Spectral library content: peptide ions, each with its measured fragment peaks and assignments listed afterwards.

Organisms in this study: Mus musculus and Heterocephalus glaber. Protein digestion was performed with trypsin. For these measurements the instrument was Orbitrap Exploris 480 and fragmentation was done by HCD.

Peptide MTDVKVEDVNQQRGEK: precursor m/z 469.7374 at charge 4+
112.076:5%
120.081:13%
129.066:4%
129.102:91% <y1-H2O>
129.114:6% <immonium R>
130.087:13% <y1-NH3>
136.076:6%
147.113:17% <y1>
160.079:36%
171.077:5%
183.151:4%
187.108:22% <internal DV-CO>
189.088:9% <internal TD-CO>
199.073:5% <internal TD-H2O>
201.124:11% <internal VE-CO>
205.101:19% <a2>
215.104:4% <internal DV>
217.082:27% <internal TD>
219.150:14%
227.923:7%
227.955:20%
228.171:12% <internal VK>
229.120:4% <internal VE>
233.096:8% <b2>
247.145:4%
316.150:6% <y3-NH3>
333.175:5% <y3>
344.146:9% <internal VED>
348.122:4% <b3>
364.688:4% <y6-NH3^2>
373.205:5% <y6^2>
419.199:3%
421.710:5% <y7-NH3^2>
430.226:17% <y7^2>
435.715:4%
453.484:4%
471.576:15%
472.239:18% <internal KVED>
477.251:28% <y12^3>
479.757:32% <y8^2>
489.280:5% <y4>
504.938:4%
505.272:7%
510.274:22% <y13^3>
514.273:5%
525.308:5%
537.271:25% <y9^2>
543.306:10%
548.616:28% <y14^3>
571.309:10%
576.302:8%
576.627:6%
576.973:4%
582.298:43% <y15^3>
583.290:4%
592.789:13% <y10-H2O^2>
593.281:15% <y10-NH3^2>
600.306:5% <y5-NH3>
601.793:58% <y10^2>
604.330:4%
617.336:21% <y5>
633.816:4%
642.324:11% <y11-H2O^2>
642.814:15% <y11-NH3^2>
651.327:100% <y11^2>
672.356:4%
685.338:4%
686.342:8%
691.339:35%
706.372:7% <y12-H2O^2>
706.865:10% <y12-NH3^2>
715.374:56% <y12^2>
723.353:3%
727.388:4% <y6-H2O>
728.367:7% <y6-NH3>
731.349:6%
745.396:16% <y6>
756.391:4% <y13-NH3^2>
764.911:16% <y13^2>
765.902:4%
769.378:5%
770.393:3%
787.383:18%
822.424:4% <y14^2>
842.413:8% <y7-NH3>
859.437:30% <y7>
870.408:6%
916.515:8%
927.440:6%
958.508:10% <y8>
1056.482:6%
1073.540:11% <y9>
1074.506:7%
1105.875:4%
1155.544:5%
1173.544:4%
1202.567:9% <y10>
1203.594:7%
1301.657:6% <y11>
1788.075:4%
Confidence in the match: 99%

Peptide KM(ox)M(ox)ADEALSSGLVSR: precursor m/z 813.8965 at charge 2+
129.103:6%
132.661:4%
160.627:4%
168.820:4%
175.119:6% <y1>
227.908:7%
227.944:67%
262.151:7% <y2>
327.379:4%
340.105:4%
531.661:4%
534.178:5%
545.237:6% <b5-CH4SO>
618.357:6% <y6>
705.393:23% <y7>
706.387:6%
741.388:7%
749.897:40%
772.890:7%
773.391:12%
781.897:100% <parent-CH4SO^2>
805.384:5% <parent-NH3^2>
818.474:14% <y8>
889.511:19% <y9>
1018.565:24% <y10>
1029.408:5%
1133.581:17% <y11>
1204.626:14% <y12>
1205.610:9%
1287.661:14% <y13-CH4SO>
1351.672:8% <y13>
Confidence in the match: 99%

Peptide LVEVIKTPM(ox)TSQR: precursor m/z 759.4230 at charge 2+
116.071:28%
129.103:100%
130.087:19%
136.076:10%
141.102:10%
143.082:30%
147.113:33%
161.092:78%
171.078:19%
181.061:22%
185.166:41% <a2>
187.072:21%
189.087:48%
198.088:19%
199.071:19%
201.124:35%
202.083:27%
213.160:32% <b2>
216.098:23%
217.083:17%
226.082:20%
227.923:21%
227.954:67%
229.119:22%
234.145:11%
243.108:15%
275.209:34%
278.082:11%
284.124:27%
286.140:37%
292.164:21%
295.104:16%
299.136:15%
310.175:10%
312.127:11%
313.116:32%
328.188:13%
331.126:13%
342.206:83% <b3>
344.143:21%
369.178:16%
387.188:28%
391.131:10%
413.273:16%
414.167:10%
424.144:12%
425.138:14%
431.194:18%
438.271:54%
441.196:11%
441.272:51% <b4>
455.194:11%
455.281:10%
501.208:10%
518.230:13%
519.221:10%
539.290:10% <y9^2>
553.298:51%
584.233:10%
629.253:15%
647.267:19%
653.341:20% <y11^2>
657.305:11%
664.318:18%
668.323:14%
671.350:35% <y6-CH4SO>
682.341:74%
725.873:10%
727.425:54% <parent-CH4SO^2>
735.348:58% <y6>
757.345:10%
772.403:39%
781.408:57%
783.374:10%
836.395:61% <y7>
894.495:24%
895.509:43%
899.347:10%
900.493:37% <y8-CH4SO>
917.356:13%
922.439:14%
947.455:11% <y8-NH3>
963.405:13%
964.496:69% <y8>
971.423:13%
979.475:12%
979.962:11%
1009.518:30%
1010.526:41%
1013.570:26% <y9-CH4SO>
1066.459:16%
1077.581:38% <y9>
1120.554:16%
1121.561:24%
1130.470:24%
1138.579:26%
1176.642:14% <y10>
1241.659:11%
1450.706:16%
1514.727:11%
Confidence in the match: 99%

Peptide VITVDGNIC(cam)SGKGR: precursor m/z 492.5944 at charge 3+
110.072:10%
115.607:9%
120.081:10%
129.103:18%
147.112:9%
159.895:8%
173.129:70% <internal TV-CO>
185.165:100% <a2>
191.153:8%
201.124:21% <internal TV>
213.160:31% <b2>
215.140:8% <internal IT>
227.936:82%
227.968:11%
287.099:16% <internal DGN>
310.216:10%
313.081:13%
389.205:12% <y7^2>
417.262:11%
474.742:27% <y9^2>
504.289:27% <y5>
532.251:50% <y10^2>
581.783:15% <y11^2>
582.287:16% <y11^2+i>
632.311:23% <y12^2>
640.314:9%
664.319:90% <y6>
668.566:9%
777.406:36% <y7>
891.443:11% <y8>
948.469:26% <y9>
1063.494:73% <y10>
Confidence in the match: 99%

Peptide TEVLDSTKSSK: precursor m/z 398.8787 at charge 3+
110.071:60%
129.103:63% <y1-H2O>
130.087:11% <y1-NH3>
136.076:22%
140.071:20%
145.061:14%
147.113:20% <y1>
156.077:14%
168.067:8%
183.113:9%
185.093:13%
185.165:42%
201.123:28% <internal EV-CO>
203.103:68% <a2>
227.950:67%
229.119:18% <internal EV>
230.152:8% <internal TK>
231.097:37% <b2>
234.147:9% <y2>
242.198:9%
266.160:10%
284.169:9%
306.536:8%
321.178:14% <y3>
370.891:22%
376.695:20% <y7^2>
376.894:9%
377.227:23%
383.277:21%
384.715:13%
392.560:14%
392.883:9%
393.202:8% <parent-NH3^3>
433.232:38% <y8^2>
466.319:10%
482.773:13% <y9^2>
511.505:7%
524.264:7%
550.322:13% <y5>
580.286:21%
595.363:12%
637.359:47% <y6>
732.423:10%
734.368:15% <y7-H2O>
752.380:100% <y7>
845.512:16%
865.462:52% <y8>
1012.968:9%
Confidence in the match: 99%